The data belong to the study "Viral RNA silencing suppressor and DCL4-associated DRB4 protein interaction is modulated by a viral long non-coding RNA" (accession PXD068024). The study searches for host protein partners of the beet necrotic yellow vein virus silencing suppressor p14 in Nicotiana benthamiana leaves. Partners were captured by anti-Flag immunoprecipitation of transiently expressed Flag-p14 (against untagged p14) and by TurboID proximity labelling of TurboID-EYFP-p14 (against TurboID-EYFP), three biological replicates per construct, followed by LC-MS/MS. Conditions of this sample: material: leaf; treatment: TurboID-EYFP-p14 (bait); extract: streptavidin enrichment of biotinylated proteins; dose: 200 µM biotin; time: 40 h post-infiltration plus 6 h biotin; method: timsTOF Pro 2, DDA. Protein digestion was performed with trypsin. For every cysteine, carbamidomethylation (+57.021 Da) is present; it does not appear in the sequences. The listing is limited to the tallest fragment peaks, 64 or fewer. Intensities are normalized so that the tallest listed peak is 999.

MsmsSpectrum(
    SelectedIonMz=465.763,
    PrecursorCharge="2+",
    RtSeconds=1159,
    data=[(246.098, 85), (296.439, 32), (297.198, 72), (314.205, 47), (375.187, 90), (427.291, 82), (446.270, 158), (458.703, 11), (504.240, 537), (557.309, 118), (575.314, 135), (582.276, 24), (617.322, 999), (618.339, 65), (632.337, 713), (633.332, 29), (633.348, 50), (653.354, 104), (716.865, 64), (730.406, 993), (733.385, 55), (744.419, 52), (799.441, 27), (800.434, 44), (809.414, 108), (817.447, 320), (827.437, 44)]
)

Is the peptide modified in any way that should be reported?
No, none.

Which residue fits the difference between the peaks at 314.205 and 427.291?
The gap comes to 113.086. The residue that fits is leucine or isoleucine (L/I), residue mass 113.084.

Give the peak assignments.
504.240 -> y4, 617.322 -> y5 +I, 730.406 -> y6 +I, 817.447 -> y7 +S, 314.205 -> b3 +LSI, 427.291 -> b4 +I

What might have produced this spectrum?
{"LSIIEEAR": 0.99}

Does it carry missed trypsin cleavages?
None.